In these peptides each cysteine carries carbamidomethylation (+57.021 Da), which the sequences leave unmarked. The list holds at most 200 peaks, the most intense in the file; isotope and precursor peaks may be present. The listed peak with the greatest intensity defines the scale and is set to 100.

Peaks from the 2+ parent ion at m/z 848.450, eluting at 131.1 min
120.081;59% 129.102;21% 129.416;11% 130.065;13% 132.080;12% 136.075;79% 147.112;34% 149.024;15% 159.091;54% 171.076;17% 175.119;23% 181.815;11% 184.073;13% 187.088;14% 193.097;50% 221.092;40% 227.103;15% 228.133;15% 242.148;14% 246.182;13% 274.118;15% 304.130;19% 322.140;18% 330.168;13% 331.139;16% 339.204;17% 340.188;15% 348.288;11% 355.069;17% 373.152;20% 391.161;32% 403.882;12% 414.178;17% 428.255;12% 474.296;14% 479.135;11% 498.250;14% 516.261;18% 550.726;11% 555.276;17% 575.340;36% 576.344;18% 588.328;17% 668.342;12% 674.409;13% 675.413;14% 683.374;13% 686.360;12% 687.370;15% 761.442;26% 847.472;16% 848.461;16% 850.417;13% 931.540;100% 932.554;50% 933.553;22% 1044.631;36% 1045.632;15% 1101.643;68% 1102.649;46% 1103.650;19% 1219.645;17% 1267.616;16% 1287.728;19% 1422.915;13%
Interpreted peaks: 129.102 y1-H2O; 136.075 immonium Y; 147.112 y1; 159.091 immonium W; 193.097 a2; 221.092 b2; 228.133 internal GIG; 246.182 y2; 274.118 internal SW; 304.130 b3-H2O; 322.140 b3; 330.168 internal TDL; 331.139 internal SWG; 391.161 b4-H2O; 474.296 y4; 575.340 y5; 576.344 y5 13C; 674.409 y6; 761.442 y7; 931.540 y9; 1044.631 y10; 1045.632 y10 13C; 1101.643 y11; 1102.649 y11 13C; 1103.650 y11 13C2; 1287.728 y12
First choice: GYTSWGIGLSVTDLVK
ID confidence: 99%
Alternative assignments: none found
Modifications: none; Explained intensity: 56%; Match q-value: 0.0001; Source protein: Lactate dehydrogenase C (LDHC, A0AC11EIN3); Organism: Ovis aries; Precursor neutral mass: 1694.885 Da; Stretches of unproven order: G1-Y2, G8-L9, D13-L14

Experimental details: The sample material stems from Ovis aries. Experimental condition: strain: hair sheep. Peptides were generated by digestion with trypsin. Instrument of acquisition: Q Exactive Plus.